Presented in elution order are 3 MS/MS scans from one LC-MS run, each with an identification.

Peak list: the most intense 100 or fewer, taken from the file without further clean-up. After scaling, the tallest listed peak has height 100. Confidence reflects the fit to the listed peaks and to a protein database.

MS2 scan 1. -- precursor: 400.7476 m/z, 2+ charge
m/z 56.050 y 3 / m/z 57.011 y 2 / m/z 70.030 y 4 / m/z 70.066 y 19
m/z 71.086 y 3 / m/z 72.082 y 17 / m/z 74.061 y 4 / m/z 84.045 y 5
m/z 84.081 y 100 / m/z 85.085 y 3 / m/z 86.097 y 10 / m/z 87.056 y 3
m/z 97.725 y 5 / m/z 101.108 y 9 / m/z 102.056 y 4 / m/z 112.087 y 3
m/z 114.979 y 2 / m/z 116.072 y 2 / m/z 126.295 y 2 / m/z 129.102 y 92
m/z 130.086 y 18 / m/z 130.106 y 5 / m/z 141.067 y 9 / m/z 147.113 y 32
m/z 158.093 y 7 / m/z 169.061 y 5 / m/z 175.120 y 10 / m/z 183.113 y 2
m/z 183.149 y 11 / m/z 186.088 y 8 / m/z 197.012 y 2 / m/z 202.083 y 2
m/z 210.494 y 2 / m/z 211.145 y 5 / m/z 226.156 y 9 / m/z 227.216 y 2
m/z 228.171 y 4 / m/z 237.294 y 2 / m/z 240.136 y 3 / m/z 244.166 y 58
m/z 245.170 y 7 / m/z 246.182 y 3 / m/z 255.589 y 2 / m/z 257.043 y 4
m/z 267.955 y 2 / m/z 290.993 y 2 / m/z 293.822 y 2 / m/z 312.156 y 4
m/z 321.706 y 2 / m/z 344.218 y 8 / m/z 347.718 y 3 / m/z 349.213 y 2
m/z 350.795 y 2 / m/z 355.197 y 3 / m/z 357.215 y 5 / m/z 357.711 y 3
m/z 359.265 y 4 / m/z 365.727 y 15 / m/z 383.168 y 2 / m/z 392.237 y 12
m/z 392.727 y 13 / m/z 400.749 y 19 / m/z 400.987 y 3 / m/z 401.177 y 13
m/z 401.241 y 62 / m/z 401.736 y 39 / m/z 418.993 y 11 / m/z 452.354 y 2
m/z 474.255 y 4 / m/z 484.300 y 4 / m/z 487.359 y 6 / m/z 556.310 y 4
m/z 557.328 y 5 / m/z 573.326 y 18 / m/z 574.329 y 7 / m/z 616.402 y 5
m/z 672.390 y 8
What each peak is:
* 70.066 = immonium P
* 72.082 = immonium V
* 74.061 = immonium T
* 84.045 = immonium E-H2O
* 84.081 = immonium K-NH3
* 85.085 = immonium K-NH3 isotope
* 101.108 = a1
* 102.056 = immonium E
* 129.102 = y1-H2O
* 130.086 = y1-NH3
* 130.106 = y1-H2O isotope
* 147.113 = y1
* 211.145 = b2-NH3
* 226.156 = y2-H2O
* 228.171 = b2
* 244.166 = y2
* 245.170 = y2 isotope
* 355.197 = y3-H2O
* 392.237 = prec-NH3^2+
* 400.749 = prec^2+
* 474.255 = y4
* 557.328 = b5
* 573.326 = y5
* 574.329 = y5 isotope
* 672.390 = y6
Best match: KVVTEPK (0.99)
Mods: none | Calculated mass: 799.4804 Da | Error: +0.4 ppm | Explained intensity: 58% | Order taken from the database: T4-E5
Looks chimeric with: ANEKLVK (2+, m/z 401.25): b2 186.088, y2 246.182, y3 359.265, y4 487.359, b5 556.310, y5 616.402

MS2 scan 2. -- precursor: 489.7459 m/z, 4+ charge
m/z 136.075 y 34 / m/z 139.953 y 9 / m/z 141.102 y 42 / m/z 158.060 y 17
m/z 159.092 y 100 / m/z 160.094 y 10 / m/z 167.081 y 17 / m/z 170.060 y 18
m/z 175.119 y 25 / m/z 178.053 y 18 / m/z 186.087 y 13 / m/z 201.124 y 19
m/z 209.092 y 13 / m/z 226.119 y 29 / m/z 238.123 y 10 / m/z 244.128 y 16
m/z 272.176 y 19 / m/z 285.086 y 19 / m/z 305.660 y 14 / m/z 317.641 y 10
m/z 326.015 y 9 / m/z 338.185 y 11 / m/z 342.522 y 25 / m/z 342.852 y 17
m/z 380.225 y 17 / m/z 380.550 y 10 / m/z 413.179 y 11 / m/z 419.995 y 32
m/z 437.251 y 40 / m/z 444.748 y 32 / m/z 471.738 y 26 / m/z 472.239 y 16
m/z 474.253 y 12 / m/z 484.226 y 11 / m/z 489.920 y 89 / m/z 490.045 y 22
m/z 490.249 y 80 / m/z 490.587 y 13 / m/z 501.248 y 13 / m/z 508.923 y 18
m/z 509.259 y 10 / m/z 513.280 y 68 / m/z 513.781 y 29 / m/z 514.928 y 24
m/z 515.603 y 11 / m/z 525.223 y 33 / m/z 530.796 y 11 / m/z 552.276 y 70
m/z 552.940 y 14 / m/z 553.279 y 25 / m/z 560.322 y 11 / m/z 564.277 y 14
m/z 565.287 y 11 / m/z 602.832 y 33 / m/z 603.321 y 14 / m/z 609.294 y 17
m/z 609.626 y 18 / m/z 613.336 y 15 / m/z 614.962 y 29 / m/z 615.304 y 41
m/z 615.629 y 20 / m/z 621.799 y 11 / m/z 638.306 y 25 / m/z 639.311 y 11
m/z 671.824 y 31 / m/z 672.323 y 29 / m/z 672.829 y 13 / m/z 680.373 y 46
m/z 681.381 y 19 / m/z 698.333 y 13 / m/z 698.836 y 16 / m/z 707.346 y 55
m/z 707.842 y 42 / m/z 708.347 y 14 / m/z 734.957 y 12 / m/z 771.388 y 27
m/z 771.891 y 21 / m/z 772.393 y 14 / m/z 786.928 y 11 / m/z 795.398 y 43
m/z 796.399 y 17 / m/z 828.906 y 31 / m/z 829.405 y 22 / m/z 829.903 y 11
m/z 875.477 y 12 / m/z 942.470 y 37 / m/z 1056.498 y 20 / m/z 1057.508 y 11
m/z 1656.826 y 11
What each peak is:
* 136.075 = immonium Y
* 159.092 = immonium W
* 160.094 = immonium W isotope
* 175.119 = y1
* 186.087 = int NA
* 244.128 = int DK
* 272.176 = a2
* 338.185 = y2
* 437.251 = y3
* 471.738 = y7^2+
* 472.239 = y7^2+ isotope
* 501.248 = int WDKA
* 552.276 = y4
* 552.940 = y14^3+
* 553.279 = y14^3+ isotope
* 564.277 = y9^2+
* 614.962 = y15^3+
* 671.824 = y11^2+
* 672.323 = y11^2+ isotope
* 672.829 = y11^2+ 2nd isotope
* 680.373 = y5
* 681.381 = y5 isotope
* 698.333 = y12-H2O^2+
* 698.836 = y12-NH3^2+
* 707.346 = y12^2+
* 707.842 = y12^2+ isotope
* 708.347 = y12^2+ 2nd isotope
* 771.388 = y13^2+
* 771.891 = y13^2+ isotope
* 772.393 = y13^2+ 2nd isotope
* 795.398 = y6
* 796.399 = y6 isotope
* 828.906 = y14^2+
* 829.405 = y14^2+ isotope
* 829.903 = y14^2+ 2nd isotope
* 942.470 = y7
* 1056.498 = y8
* 1057.508 = y8 isotope
* 1656.826 = y14
Best match: IWDKATNANFDKDVYR (0.99)
Mods: none | Calculated mass: 1954.9537 Da | Error: +0.4 ppm | Explained intensity: 48% | Taxon: Staphylococcus aureus | Order taken from the database: T6-N7

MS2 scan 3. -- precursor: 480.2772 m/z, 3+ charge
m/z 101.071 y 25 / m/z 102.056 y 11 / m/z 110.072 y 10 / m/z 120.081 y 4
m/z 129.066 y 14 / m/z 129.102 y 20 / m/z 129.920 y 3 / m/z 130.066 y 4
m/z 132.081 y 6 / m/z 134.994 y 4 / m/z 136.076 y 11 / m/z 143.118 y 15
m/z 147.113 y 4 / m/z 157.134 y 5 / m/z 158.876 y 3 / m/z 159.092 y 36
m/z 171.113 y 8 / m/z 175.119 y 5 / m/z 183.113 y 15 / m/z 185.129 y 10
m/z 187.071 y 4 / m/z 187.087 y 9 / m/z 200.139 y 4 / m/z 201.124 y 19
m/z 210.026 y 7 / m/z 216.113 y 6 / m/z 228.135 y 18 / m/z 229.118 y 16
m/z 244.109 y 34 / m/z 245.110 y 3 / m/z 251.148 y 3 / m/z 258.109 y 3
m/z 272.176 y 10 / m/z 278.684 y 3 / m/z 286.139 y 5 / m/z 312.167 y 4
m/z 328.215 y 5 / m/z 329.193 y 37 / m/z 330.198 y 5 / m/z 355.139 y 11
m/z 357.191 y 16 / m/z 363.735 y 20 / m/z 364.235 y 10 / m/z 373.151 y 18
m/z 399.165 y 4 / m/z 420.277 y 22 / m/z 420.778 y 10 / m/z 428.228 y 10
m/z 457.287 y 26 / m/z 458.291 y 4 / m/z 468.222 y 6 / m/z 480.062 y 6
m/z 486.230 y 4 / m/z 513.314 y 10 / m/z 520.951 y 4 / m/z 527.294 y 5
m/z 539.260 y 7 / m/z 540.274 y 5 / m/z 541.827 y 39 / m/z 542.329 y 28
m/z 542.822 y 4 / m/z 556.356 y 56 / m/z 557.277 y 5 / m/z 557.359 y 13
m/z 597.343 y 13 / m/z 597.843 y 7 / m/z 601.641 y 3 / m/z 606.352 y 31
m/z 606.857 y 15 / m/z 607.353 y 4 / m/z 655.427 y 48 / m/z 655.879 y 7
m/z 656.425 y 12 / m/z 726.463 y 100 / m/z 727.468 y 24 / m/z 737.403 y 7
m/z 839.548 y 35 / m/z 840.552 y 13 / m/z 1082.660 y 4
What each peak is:
* 101.071 = a2
* 102.056 = immonium E
* 129.066 = b2
* 143.118 = int AV-CO
* 157.134 = int IA-CO
* 159.092 = immonium W
* 171.113 = int AV
* 175.119 = y1
* 185.129 = int IA
* 187.071 = int EG
* 200.139 = a3
* 201.124 = int VE-CO
* 216.113 = int GW-CO
* 228.135 = b3
* 229.118 = int VE
* 244.109 = int GW
* 245.110 = int GW isotope
* 278.684 = y5^2+
* 286.139 = int VEG
* 312.167 = y3-NH3
* 328.215 = y6^2+
* 329.193 = y3
* 330.198 = y3 isotope
* 355.139 = int EGW-H2O
* 357.191 = int GWI
* 363.735 = y7^2+
* 364.235 = y7^2+ isotope
* 373.151 = int EGW
* 420.277 = y8^2+
* 420.778 = y8^2+ isotope
* 428.228 = int GWIA
* 457.287 = y4
* 458.291 = y4 isotope
* 513.314 = y9^2+
* 541.827 = y10^2+
* 542.329 = y10^2+ isotope
* 556.356 = y5
* 557.359 = y5 isotope
* 597.343 = y11-H2O^2+
* 597.843 = y11-H2O^2+ isotope
* 606.352 = y11^2+
* 606.857 = y11^2+ isotope
* 655.427 = y6
* 655.879 = y12^2+
* 656.425 = y6 isotope
* 726.463 = y7
* 727.468 = y7 isotope
* 839.548 = y8
* 840.552 = y8 isotope
* 1082.660 = y10
Best match: GAVEGWIAVVKPGR (0.99)
Mods: none | Calculated mass: 1437.8092 Da | Error: +0.4 ppm | Explained intensity: 83% | Taxon: Staphylococcus aureus | Order taken from the database: G1-A2, P12-G13

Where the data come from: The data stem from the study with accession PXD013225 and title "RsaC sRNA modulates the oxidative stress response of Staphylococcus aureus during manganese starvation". The sample is from Staphylococcus aureus. Conditions of this sample: material: cytoplasmic proteins; method: label-free nanoLC-MS/MS. The digesting enzyme was trypsin.